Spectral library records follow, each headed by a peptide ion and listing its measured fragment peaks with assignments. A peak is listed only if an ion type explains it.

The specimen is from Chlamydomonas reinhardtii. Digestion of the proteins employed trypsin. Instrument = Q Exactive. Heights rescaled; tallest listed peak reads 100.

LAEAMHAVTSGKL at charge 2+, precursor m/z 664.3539
[314.172,14.4] "b3" / [385.207,60.6] "b4" / [516.250,10.6] "b5" / [572.292,100.0] "y11++" / [586.357,16.8] "y6-H2O" /
[604.367,23.0] "y6" / [657.397,21.9] "y7-H2O" / [675.404,42.8] "y7" / [724.344,80.9] "b7" / [812.470,7.7] "y8" /
[823.417,14.2] "b8" / [924.468,36.1] "b9" / [943.508,38.9] "y9" / [1050.517,15.5] "b11-H2O" / [1068.514,17.0] "b11" /
[1143.578,24.7] "y11"
Confidence: confident

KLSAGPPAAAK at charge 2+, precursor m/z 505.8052
[554.333,15.0] "b6" / [611.349,7.0] "y7" / [751.409,3.3] "y9-H2O" / [769.422,36.9] "y9" / [864.485,3.9] "b10" /
[882.498,14.7] "y10" / [1010.601,100.0] "prec"
Confidence: confident